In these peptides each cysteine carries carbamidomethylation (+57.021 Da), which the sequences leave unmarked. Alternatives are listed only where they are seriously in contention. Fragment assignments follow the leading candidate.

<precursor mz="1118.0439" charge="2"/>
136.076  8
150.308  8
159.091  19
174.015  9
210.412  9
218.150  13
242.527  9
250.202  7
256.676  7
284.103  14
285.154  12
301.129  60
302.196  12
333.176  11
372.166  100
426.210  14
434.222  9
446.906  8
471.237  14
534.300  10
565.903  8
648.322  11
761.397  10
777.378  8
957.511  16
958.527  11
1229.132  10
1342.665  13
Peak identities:
218.150: y2 +AK
333.176: y3 +N[Deamidated]
434.222: y4 +T
648.322: y6 +DV
761.397: y7 +L
957.511: y9 +PV
301.129: b2 +WN
372.166: b3 +A
471.237: b4 +V
284.103: b2-17
285.154: int. NAV
159.091: Imm-W
Sequence: WNAVISGFENCPVLDVTN[Deamidated]AK 0.90
PTMs: deamidation on N18; Molecular formula: C99H151N25O32S; Mass error: +2.4 ppm; Matched intensity: 66%; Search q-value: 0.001; Protein match: Uncharacterized protein (PTTT1_LOCUS31259, A0A8J9SQ49); Protein positions: 98-117; Protein's organism: Phaeodactylum tricornutum; Neutral mass: 2234.073 Da; Residues the ladder does not order: W1-N2, I5-C11, P12-V13, D15-V16, A19-K20

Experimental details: Organism(s): Phaeodactylum tricornutum. Recorded for this sample: strain: Pt1 CCMP2561; material: cells; time: 7 days. Peptides were produced with trypsin as the protease. The peptide ions were fragmented by HCD; the mass spectrometer was Q Exactive HF.